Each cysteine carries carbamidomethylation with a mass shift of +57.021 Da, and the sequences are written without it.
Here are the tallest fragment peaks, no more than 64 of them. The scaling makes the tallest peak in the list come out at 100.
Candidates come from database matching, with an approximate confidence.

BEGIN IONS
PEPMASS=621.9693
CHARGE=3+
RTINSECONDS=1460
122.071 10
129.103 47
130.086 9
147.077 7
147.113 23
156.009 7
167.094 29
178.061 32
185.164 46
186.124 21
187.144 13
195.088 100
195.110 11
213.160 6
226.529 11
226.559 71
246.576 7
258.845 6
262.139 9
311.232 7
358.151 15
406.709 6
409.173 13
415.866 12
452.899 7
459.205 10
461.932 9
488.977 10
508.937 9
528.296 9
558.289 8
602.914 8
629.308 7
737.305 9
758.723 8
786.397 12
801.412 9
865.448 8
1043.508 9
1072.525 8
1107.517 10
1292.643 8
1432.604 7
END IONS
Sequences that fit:
- GHYTIGKEQIDNVM[+15.9949]DK (99%)
Elemental formula: C79H126N22O28S | Precursor mass error: +1.5 ppm | Bonds covered: 9 of 15 | From protein: Tubulin alpha chain (FOMPIDRAFT_1040363, S8EJU1) | Location: 103-118
Peak annotations:
129.10	y1-H2O
130.09	y1-NH3
147.11	y1
167.09	a2
195.09	b2
262.14	y2
358.15	b3
409.17	y3
459.21	b4
558.29	y5-CH4SO
629.31	b6
737.31	y6
786.40	y7-CH4SO
1107.52	y9

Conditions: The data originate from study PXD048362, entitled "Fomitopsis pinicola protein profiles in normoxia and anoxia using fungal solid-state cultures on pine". Sample source (organism): Fomitopsis pinicola. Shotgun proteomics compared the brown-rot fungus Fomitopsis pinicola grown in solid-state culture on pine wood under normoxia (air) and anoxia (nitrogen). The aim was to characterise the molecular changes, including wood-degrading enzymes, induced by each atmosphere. Digested with trypsin. Instrument = Orbitrap Exploris 480.